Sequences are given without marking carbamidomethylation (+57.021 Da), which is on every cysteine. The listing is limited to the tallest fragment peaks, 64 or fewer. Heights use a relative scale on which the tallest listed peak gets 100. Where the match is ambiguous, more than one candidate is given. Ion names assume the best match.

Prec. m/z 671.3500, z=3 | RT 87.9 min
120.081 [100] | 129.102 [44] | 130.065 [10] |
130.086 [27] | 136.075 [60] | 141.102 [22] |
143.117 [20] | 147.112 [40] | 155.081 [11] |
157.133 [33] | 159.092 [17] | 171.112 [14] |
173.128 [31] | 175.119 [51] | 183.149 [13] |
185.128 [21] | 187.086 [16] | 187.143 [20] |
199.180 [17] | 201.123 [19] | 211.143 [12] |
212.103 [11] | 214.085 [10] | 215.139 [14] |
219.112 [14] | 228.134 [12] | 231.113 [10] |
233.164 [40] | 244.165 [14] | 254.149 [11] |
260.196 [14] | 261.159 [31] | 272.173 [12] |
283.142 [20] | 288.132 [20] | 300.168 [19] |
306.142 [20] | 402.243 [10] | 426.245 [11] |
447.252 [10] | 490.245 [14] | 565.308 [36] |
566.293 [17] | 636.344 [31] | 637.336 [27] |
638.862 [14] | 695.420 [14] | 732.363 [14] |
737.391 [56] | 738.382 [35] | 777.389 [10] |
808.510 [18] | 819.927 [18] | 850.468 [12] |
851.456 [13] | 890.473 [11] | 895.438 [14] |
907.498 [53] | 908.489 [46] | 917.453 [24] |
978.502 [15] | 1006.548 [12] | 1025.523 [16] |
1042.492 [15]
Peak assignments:
175.119 → y1
402.243 → y3
565.308 → y4
636.344 → y5
737.391 → y6
850.468 → y7
907.498 → y8
1006.548 → y9
185.128 → b2
890.473 → y8-NH3
157.133 → a2
228.134 → internal-AVG
120.081 → imm(F)
136.075 → imm(Y)
Possible sequences:
* AIFTTGQ[Deamidated]GASAVGLTAYVQR (95%)
Modifications: deamidation on Q7 | Error: -4.6 ppm | Matched intensity: 35% | Bonds covered: 9 of 19 | Source protein: DNA replication licensing factor MCM2 (MCM2, P49736) | Location: 543-562 | Species: Homo sapiens | Observed mass: 2011.028 Da

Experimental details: Source species: Homo sapiens. Sample conditions: run type: fraction series; strain: HEK293; material: cells; dose: 1 mg peptide; fraction: 06. The proteins had been digested by trypsin. Precursors were fragmented using HCD.